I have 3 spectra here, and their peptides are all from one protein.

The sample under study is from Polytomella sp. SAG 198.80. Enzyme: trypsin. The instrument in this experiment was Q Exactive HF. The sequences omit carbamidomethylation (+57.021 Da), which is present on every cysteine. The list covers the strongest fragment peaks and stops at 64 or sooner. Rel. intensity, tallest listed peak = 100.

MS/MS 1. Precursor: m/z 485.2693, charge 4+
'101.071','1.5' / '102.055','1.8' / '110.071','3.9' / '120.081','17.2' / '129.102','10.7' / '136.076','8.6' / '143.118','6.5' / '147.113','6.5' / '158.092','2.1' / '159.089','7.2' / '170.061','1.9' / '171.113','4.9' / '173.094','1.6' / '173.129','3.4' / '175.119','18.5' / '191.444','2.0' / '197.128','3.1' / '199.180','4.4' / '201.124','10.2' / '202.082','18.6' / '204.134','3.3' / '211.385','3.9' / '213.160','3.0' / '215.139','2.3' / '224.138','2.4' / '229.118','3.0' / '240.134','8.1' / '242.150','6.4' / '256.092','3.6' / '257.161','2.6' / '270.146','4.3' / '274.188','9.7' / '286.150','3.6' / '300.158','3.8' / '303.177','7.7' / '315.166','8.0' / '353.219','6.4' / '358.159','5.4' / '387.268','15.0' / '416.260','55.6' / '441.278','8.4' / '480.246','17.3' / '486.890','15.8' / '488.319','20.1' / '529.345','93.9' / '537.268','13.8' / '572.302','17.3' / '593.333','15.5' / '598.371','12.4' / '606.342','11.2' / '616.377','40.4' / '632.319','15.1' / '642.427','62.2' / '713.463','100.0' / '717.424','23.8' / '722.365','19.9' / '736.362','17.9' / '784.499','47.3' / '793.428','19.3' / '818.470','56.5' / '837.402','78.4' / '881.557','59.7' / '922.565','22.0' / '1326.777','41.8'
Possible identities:
1) KTSYLEDIAVTTGATLVR (0.99)
Fragment annotation: 102.055: Imm-E; 136.076: Imm-Y; 158.092: y1-17; 175.119: y1; 257.161: y2-17; 274.188: y2; 300.158: b3-17; 358.159: int(LED); 387.268: y3; 480.246: b4; 488.319: y4; 593.333: b5; 598.371: y6-18; 616.377: y6; 717.424: y7; 722.365: b6; 818.470: y8; 837.402: b7
Probable co-eluting peptide: SNIVGTPAALLLQR (3+), giving 202.082: b2; 303.177: y2; 315.166: b3; 416.260: y3; 529.345: y4; 572.302: b6; 642.427: y5; 713.463: y6; 784.499: y7; 881.557: y8

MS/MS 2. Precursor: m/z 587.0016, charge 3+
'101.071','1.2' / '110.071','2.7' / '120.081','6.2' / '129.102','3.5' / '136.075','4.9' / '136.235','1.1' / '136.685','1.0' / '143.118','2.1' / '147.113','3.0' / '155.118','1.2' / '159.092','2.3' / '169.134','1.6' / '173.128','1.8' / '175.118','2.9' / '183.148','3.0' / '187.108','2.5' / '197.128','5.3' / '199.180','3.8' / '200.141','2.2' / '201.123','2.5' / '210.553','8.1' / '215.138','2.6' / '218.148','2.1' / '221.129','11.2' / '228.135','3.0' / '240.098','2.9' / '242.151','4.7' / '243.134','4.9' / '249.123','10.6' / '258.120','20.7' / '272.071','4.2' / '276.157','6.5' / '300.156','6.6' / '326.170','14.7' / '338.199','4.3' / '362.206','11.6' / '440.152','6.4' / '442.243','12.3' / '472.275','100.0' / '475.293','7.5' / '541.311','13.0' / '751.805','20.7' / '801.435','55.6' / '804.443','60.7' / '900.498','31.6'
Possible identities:
1) TFLLADVVVTDIPVEK (0.99)
Fragment annotation: 120.081: Imm-F; 129.102: y1-18; 147.113: y1; 169.134: int(PV-28); 173.128: int(VT-28); 197.128: int(PV); 201.123: int(VT); 221.129: a2; 249.123: b2; 276.157: y2; 300.156: int(LAD); 326.170: int(DIP); 362.206: b3; 442.243: y8-17^2; 472.275: y4; 475.293: b4; 541.311: y10-17^2; 801.435: y7; 900.498: y8

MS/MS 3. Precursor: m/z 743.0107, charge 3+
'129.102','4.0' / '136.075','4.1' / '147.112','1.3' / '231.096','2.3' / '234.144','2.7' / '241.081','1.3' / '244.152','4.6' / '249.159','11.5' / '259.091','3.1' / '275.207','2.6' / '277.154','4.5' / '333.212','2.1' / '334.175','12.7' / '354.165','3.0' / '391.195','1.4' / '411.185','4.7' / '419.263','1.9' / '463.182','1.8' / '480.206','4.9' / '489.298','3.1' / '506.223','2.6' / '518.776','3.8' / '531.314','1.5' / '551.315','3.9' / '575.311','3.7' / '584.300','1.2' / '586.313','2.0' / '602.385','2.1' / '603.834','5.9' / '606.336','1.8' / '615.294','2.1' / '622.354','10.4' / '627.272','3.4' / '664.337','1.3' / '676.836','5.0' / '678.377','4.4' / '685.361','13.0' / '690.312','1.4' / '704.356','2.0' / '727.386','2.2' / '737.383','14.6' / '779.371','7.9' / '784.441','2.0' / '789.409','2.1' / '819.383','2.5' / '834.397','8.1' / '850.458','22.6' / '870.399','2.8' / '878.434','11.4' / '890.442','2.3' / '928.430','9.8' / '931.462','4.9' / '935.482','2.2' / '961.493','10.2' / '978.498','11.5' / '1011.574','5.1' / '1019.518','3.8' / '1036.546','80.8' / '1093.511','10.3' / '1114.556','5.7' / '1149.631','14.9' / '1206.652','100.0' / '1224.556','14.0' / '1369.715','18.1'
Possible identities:
1) EELGMSLDKMDESCLGVVSK (0.99)
Fragment annotation: 129.102: y1-18; 147.112: y1; 231.096: a2; 234.144: y2; 241.081: b2-18; 259.091: b2; 333.212: y3; 354.165: b3-18; 411.185: b4-18; 489.298: y5; 602.385: y6; 834.397: y15^2; 928.430: y17^2; 978.498: y9; 1093.511: y10; 1224.556: y11

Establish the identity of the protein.
Uncharacterized protein (PPAR00522_LOCUS17685, A0A7S0VJG3, Polytomella parva).

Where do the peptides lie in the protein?
KTSYLEDIAVTTGATLVR (320-337), EELGMSLDKMDESCLGVVSK (338-357), TFLLADVVVTDIPVEK (552-567).

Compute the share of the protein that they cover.
9% of the protein: 54 of 585 residues.